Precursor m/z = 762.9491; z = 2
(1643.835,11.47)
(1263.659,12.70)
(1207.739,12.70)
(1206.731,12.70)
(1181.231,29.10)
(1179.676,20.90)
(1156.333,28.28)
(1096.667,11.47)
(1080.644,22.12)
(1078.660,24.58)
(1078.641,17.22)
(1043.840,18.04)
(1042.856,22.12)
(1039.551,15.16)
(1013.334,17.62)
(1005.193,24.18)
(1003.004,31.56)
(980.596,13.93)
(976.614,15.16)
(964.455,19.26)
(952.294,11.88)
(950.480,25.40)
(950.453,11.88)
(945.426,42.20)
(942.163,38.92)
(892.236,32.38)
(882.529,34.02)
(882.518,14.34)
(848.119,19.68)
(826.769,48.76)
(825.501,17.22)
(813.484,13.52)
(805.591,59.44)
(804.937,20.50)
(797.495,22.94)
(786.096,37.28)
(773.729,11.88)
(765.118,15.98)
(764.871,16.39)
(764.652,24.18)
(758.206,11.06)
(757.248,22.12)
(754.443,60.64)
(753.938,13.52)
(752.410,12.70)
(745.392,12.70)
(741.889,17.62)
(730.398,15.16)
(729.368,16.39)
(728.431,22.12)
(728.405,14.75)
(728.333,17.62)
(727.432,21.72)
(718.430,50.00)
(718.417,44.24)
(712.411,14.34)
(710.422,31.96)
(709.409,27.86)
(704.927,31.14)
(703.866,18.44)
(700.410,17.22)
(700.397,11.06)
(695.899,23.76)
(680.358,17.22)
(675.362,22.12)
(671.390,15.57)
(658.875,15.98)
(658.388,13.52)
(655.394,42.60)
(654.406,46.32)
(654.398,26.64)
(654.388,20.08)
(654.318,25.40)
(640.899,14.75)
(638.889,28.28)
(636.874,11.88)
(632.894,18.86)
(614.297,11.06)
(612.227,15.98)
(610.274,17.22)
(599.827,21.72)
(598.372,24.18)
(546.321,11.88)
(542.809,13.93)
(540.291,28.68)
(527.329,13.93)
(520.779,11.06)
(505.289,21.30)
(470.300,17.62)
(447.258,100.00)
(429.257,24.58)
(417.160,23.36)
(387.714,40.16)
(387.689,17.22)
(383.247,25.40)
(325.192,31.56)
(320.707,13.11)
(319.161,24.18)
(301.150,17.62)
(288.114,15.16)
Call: SRLIQNLGPVKTQA
Estimated confidence: near certain
Lower-ranked matches: none
Modifications: none
Monoisotopic mass: 1523.8784 Da
Error: +3.5 ppm
Cleavages seen: 10 of 13
Protein match: Inositol polyphosphate 1-phosphatase (Inpp1, P49442)
Protein positions: 383-396
Protein's organism: Mus musculus
Observed mass: 1523.884 Da
Order not shown by the fragments: S1-I4
Matched peaks: 319.161 [y3+]; 447.258 [y4+]; 546.321 [y5+]; 700.397 [y7+]; 813.484 [y8+]; 470.300 [b4+]; 598.372 [b5+]; 712.411 [b6+]; 825.501 [b7+]; 882.518 [b8+]; 1078.641 [b10+]; 1206.731 [b11+]; 654.398 [b12++]; 718.417 [b13++]; 301.150 [y3-H2O+]; 710.422 [y13-H2O++]; 709.409 [b13-H2O++]; 797.495 [a7+]; 753.938 [parent-H2O++]; 754.443 [parent-NH3++]; 1207.739 [b11+ iso1]

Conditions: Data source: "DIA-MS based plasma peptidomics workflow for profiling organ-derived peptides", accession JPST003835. Sample species: Mus musculus. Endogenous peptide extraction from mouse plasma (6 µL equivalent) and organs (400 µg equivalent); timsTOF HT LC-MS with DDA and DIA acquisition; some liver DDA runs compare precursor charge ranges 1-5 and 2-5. Sample conditions: material: cerebellum; extract: endogenous peptide extract. Data were acquired on peptides that had not been treated with a protease. The mass spectrometer used for acquisition was timsTOF HT.